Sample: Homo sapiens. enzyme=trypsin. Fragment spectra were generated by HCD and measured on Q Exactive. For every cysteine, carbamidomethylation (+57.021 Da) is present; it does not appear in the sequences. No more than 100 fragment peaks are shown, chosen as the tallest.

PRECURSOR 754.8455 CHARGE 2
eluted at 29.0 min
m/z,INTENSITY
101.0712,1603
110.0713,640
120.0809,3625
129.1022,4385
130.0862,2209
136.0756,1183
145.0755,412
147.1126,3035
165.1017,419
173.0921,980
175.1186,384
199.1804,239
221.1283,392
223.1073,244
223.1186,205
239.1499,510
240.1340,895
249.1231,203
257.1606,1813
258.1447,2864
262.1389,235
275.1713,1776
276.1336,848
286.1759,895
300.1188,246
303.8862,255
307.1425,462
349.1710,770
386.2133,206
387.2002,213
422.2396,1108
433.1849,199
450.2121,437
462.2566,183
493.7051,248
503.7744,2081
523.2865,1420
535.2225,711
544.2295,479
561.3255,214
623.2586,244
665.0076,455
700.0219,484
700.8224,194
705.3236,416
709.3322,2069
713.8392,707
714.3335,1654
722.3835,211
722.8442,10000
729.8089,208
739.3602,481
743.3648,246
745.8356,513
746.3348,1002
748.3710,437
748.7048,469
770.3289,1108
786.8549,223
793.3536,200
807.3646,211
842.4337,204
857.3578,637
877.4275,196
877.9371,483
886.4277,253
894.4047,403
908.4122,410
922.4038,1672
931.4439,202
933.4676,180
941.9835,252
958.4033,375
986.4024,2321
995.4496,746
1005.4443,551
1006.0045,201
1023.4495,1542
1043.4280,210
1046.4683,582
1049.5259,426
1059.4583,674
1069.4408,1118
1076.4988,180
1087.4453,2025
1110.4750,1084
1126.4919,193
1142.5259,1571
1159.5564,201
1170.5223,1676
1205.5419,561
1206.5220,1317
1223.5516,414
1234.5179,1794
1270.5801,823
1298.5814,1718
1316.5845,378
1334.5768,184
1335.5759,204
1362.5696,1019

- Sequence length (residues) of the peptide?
  Number of residues: 11.

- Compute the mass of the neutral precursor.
  Subtract 1.00728 from the m/z and multiply the result by 2: 1507.676 Da.

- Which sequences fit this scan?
  M[Oxidation]REW[Trp->Kynurenin]FSETFQK [strong]

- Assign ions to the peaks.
  Imm-Q (101.07), Imm-F (120.08), y1-H2O (129.10), y1-NH3 (130.09), y1 (147.11), y2-H2O (257.16), y2-NH3 (258.14), y2 (275.17), y3 (422.24), b3 (433.18), b7++ (493.71), y4 (523.29), b8-H2O++ (535.22), b8++ (544.23), b4 (623.26), prec-CH4SO++ (722.84), y6 (739.36), prec-H2O++ (745.84), prec-NH3++ (746.33), b5 (770.33), b6 (857.36), y7 (886.43), b7-CH4SO (922.40), a7 (958.40), b7 (986.40), b8-CH4SO (1023.45), a8 (1059.46), b8-H2O (1069.44), y8 (1076.50), b8 (1087.45), b9-CH4SO (1170.52), y9 (1205.54), a9 (1206.52), b9 (1234.52), b10-CH4SO (1298.58), a10 (1334.58), a10 iso1 (1335.58), b10 (1362.57)

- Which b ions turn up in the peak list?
  b3, b4, b5, b6, b7, b8, b9 and b10.

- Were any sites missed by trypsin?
  The sequence shows 1: after R2.

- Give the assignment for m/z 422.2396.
  At m/z 422.2396: y3, corresponding to the last 3 residues (FQK), charge 1+.